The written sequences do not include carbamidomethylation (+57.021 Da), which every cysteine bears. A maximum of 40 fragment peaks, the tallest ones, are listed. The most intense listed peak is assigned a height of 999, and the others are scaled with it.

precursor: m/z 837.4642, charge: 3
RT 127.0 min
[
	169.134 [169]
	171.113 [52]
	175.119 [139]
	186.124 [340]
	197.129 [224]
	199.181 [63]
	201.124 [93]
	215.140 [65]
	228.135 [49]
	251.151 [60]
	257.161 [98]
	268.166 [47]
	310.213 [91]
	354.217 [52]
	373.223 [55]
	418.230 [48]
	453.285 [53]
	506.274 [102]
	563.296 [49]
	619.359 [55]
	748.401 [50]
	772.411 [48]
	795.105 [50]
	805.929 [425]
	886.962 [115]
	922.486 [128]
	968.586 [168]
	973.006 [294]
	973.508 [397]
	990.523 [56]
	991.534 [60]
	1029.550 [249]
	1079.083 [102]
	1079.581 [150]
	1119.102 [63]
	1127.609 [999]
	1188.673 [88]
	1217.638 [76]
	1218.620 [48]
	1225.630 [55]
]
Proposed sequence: AGKPVITATQMLESMIVNPRPTR, probability 0.90
Modified residues: none | Matched intensity: 70% | Bond coverage: 10 of 22 | Peptide ends: one end was not made by the enzyme
Ion assignments:
m/z 1127.609: y20 2+
m/z 973.508: y17 2+ M+1
m/z 186.124: internal-GK
m/z 973.006: y17 2+
m/z 1029.550: y18 2+
m/z 197.129: internal-PV
m/z 169.134: internal-PV-CO
m/z 1079.581: y19 2+ M+1
m/z 175.119: y1
m/z 922.486: y16 2+
m/z 886.962: y15 2+
m/z 1079.083: y19 2+
m/z 257.161: b3
m/z 310.213: internal-PVI
m/z 215.140: internal-IT
m/z 1119.102: y20-NH3 2+
m/z 991.534: b19 2+
m/z 373.223: y3
m/z 453.285: b5
m/z 354.217: b4
m/z 772.411: y13 2+

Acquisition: The protease here was trypsin. Instrument for these spectra: Q Exactive.